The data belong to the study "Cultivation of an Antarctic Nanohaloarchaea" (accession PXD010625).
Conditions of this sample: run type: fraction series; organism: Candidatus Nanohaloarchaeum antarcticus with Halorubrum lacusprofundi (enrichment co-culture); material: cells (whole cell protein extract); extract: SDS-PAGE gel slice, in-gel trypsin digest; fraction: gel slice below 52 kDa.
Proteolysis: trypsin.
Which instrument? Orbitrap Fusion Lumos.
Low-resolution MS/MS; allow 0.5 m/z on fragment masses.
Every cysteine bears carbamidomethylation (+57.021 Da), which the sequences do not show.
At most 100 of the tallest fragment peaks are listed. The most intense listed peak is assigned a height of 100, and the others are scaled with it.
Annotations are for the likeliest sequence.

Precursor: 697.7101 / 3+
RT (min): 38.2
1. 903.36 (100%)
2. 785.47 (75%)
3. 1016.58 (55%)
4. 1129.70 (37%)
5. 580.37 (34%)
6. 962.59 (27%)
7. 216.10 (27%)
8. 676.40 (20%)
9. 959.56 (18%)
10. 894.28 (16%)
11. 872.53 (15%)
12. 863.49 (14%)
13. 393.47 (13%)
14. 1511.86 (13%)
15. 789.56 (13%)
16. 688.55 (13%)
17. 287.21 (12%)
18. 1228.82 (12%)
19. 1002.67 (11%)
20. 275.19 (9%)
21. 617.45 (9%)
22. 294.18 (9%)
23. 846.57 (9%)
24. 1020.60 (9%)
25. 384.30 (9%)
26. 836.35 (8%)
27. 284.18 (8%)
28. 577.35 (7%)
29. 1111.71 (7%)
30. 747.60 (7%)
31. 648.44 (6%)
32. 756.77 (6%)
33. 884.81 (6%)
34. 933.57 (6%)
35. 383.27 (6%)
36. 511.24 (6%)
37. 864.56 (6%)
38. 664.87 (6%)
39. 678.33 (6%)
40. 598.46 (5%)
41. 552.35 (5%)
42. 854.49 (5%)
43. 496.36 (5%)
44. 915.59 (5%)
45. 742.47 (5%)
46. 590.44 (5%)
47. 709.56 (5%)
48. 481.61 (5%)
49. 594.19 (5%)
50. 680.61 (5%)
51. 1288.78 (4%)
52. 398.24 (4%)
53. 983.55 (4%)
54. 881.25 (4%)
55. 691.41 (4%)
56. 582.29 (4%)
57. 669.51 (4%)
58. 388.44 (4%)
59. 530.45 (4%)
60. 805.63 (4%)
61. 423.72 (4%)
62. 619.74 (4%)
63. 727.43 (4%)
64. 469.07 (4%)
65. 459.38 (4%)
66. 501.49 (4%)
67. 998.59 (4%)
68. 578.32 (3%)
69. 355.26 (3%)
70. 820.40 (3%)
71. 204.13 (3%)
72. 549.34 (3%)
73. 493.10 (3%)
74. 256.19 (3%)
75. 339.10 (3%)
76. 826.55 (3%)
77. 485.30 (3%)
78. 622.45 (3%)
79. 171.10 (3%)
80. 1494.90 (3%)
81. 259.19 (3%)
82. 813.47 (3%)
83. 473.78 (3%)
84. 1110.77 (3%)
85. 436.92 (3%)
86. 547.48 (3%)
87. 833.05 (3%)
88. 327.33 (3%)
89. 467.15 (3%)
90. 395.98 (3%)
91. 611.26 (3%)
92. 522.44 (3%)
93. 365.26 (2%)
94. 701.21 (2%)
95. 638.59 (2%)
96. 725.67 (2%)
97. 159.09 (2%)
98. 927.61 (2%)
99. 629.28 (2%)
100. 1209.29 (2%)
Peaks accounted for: 159.09 imm(W) | 204.13 y2 | 216.10 b3 | 275.19 y3 | 287.21 b4 | 384.30 b5 | 388.44 y4 | 393.47 y9²⁺ | 459.38 y5 | 530.45 y6 | 580.37 b7 | 617.45 y7 | 688.55 y8 | 785.47 y9 | 863.49 b9 | 864.56 b9 M+1 | 872.53 y10 | 894.28 y19-H2O²⁺ | 903.36 y19²⁺ | 959.56 y11 | 962.59 b10 | 998.59 y12-H2O | 1002.67 y22²⁺ | 1016.58 y12 | 1111.71 y13-H2O | 1129.70 y13 | 1228.82 y14 | 1511.86 y16
Candidate: SGAAPPVPWVLGSSPASAAIAGK [very high, 99%]
PTMs: none
Theoretical neutral mass: 2090.1160 Da
Bonds covered: 18 of 22
Neutral mass: 2090.108 Da